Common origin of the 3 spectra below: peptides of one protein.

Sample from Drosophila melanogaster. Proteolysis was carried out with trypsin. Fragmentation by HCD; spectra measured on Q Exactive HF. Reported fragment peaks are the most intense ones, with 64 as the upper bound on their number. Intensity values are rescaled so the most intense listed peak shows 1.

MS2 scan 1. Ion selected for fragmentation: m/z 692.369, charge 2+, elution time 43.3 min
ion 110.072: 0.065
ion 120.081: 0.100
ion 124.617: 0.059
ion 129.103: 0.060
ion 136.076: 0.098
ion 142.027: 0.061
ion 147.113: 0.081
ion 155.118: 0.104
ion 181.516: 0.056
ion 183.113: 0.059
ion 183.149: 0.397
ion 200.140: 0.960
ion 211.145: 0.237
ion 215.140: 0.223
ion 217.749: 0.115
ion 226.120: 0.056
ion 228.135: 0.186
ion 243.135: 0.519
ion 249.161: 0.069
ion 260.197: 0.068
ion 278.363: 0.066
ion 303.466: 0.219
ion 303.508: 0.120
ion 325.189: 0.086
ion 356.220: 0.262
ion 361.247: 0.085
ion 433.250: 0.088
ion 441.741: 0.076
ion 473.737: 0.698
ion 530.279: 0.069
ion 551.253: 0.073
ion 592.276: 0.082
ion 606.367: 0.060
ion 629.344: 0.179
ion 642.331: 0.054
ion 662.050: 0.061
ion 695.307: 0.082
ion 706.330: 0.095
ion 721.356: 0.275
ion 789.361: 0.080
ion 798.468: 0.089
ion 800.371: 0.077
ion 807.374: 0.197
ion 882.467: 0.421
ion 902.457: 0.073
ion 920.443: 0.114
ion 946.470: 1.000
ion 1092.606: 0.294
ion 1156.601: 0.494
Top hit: NIPLPQGIQM[Oxidation]EK
Match confidence: very strong
Annotated peaks: y8 at 946.470; a2 at 200.140; y8^2 at 473.737; y10 at 1156.601; y8-64 at 882.467; int. IP-28 at 183.149; y10-64 at 1092.606; y6 at 721.356; int. IP at 211.145; b2 at 228.135; b3 at 325.189; y1 at 147.113; y8-64^2 at 441.741; y4 at 551.253; y9^2 at 530.279; y1-18 at 129.103; int. PQ at 226.120

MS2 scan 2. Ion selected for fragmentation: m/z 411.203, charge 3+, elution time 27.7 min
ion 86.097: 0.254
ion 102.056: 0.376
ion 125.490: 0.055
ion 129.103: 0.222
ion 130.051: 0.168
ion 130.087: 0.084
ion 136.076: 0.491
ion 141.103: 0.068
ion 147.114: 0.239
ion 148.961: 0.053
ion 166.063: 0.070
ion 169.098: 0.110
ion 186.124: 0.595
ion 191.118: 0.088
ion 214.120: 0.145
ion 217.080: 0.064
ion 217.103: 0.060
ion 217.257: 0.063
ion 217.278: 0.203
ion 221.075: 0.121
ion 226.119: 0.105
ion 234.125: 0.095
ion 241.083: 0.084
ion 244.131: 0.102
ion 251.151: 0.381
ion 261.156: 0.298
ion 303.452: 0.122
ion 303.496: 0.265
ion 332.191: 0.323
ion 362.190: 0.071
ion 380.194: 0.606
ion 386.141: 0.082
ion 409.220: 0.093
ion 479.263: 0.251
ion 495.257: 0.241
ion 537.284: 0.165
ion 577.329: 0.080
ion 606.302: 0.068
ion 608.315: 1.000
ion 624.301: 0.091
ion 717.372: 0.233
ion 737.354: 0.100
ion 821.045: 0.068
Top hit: LHEVEEYANK
Match confidence: very strong
Annotated peaks: b3 at 380.194; imm. Y at 136.076; b2 at 251.151; imm. E at 102.056; y3 at 332.191; y2 at 261.156; imm. L/I at 86.097; b4 at 479.263; y4 at 495.257; y1 at 147.114; y1-18 at 129.103; y2-17 at 244.131; b6 at 737.354; y5 at 624.301; y1-17 at 130.087

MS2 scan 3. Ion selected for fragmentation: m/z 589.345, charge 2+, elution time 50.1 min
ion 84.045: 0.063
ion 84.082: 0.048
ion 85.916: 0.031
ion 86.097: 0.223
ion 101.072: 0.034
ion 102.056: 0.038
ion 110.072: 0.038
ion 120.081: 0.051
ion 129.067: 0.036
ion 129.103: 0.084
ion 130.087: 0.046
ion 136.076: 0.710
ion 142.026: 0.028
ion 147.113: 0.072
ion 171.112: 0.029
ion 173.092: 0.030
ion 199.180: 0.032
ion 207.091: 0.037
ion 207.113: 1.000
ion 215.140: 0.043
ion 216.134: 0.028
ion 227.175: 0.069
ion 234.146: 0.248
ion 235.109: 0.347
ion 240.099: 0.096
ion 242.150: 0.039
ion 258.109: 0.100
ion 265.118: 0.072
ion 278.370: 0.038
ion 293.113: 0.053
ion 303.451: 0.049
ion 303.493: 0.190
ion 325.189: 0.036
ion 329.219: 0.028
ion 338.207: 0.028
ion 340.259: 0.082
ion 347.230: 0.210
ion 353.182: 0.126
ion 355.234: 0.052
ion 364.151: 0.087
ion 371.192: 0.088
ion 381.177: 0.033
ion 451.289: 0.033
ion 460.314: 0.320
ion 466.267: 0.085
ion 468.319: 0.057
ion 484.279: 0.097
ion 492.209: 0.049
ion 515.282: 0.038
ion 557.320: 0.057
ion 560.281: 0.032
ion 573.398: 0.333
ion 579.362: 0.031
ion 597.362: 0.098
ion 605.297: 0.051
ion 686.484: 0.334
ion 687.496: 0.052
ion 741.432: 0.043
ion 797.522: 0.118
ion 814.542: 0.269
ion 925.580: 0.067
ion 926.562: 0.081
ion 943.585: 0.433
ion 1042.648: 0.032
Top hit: AYEQIILLSK
Match confidence: very strong
Annotated peaks: a2 at 207.113; imm. Y at 136.076; y8 at 943.585; b2 at 235.109; y6 at 686.484; y5 at 573.398; y4 at 460.314; y7 at 814.542; y2 at 234.146; imm. L/I at 86.097; y3 at 347.230; int. EQI-18 at 353.182; y7-17 at 797.522; int. EQ at 258.109; int. EQII at 484.279; int. EQ-18 at 240.099; int. EQI at 371.192; b3 at 364.151; y1-18 at 129.103; int. IIL at 340.259; y8-17 at 926.562; y1 at 147.113; int. YE-28 at 265.118; int. II at 227.175; y8-18 at 925.580; imm. E-18 at 84.045; int. QIIL at 468.319; int. YE at 293.113; int. QII at 355.234; b5 at 605.297; b4 at 492.209; imm. K-17 at 84.082; y1-17 at 130.087; int. QI at 242.150; imm. E at 102.056; imm. Q at 101.072; int. II-28 at 199.180; y3-18 at 329.219; y2-18 at 216.134

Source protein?
Gamma-soluble NSF attachment protein (gammaSnap1, Q9U6R9).

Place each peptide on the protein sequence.
AYEQIILLSK (80-89), LHEVEEYANK (94-103), NIPLPQGIQMEK (272-283).

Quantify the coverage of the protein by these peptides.
That is 32 of 302 residues, so 11%.